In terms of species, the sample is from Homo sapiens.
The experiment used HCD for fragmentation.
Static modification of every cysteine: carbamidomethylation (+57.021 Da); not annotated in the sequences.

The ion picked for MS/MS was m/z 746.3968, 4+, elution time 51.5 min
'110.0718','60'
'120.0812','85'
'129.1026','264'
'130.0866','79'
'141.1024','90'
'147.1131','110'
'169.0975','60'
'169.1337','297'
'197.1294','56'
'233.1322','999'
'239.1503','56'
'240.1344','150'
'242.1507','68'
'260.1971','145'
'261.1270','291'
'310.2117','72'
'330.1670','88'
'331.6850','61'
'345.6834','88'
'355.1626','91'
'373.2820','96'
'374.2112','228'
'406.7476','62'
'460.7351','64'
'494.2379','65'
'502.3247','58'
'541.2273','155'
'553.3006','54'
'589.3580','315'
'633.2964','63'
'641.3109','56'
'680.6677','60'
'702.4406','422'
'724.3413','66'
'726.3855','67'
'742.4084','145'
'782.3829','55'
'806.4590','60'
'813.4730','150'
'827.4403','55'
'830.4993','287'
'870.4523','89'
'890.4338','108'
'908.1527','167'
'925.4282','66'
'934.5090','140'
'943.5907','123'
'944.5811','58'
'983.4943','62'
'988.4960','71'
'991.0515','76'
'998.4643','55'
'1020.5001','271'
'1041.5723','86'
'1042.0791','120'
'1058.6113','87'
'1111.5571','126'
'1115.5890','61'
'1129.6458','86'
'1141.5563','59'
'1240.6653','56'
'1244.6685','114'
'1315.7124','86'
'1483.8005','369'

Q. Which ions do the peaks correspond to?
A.
m/z 147.1131: y1
m/z 260.1971: y2
m/z 373.2820: y3
m/z 502.3247: y4
m/z 589.3580: y5
m/z 702.4406: y6
m/z 830.4993: y7
m/z 943.5907: y8
m/z 1058.6113: y9
m/z 1129.6458: y10
m/z 1244.6685: y11
m/z 1315.7124: y12
m/z 1483.8005: y14
m/z 742.4084: y14(2+)
m/z 806.4590: y15(2+)
m/z 934.5090: y18(2+)
m/z 991.0515: y19(2+)
m/z 1041.5723: y20(2+)
m/z 1240.6653: y24(2+)
m/z 827.4403: y24(3+)
m/z 870.4523: y25(3+)
m/z 908.1527: y26(3+)
m/z 261.1270: b2
m/z 374.2112: b3
m/z 1020.5001: b20(2+)
m/z 680.6677: b20(3+)
m/z 129.1026: y1-H2O
m/z 130.0866: y1-NH3
m/z 813.4730: y7-NH3
m/z 406.7476: y7-H2O(2+)
m/z 197.1294: b2-CH4SO
m/z 310.2117: b3-CH4SO
m/z 553.3006: b6-CH4SO
m/z 233.1322: a2
m/z 141.1024: PA-CO internal
m/z 169.0975: PA internal
m/z 240.1344: PAA internal
m/z 242.1507: LQ internal
m/z 330.1670: LSE internal
m/z 355.1626: PAAD internal
m/z 541.2273: PAADAD internal
m/z 110.0718: imm(H)
m/z 120.0812: imm(F)
m/z 1042.0791: y20(2+) M+1

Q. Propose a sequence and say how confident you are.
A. M(ox)IIEGGHFTLGAQKPAADADLQLSEILK (prob. 0.99)

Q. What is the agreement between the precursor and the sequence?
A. The calculated value is m/z 746.3956, and the resulting error is +1.6 ppm.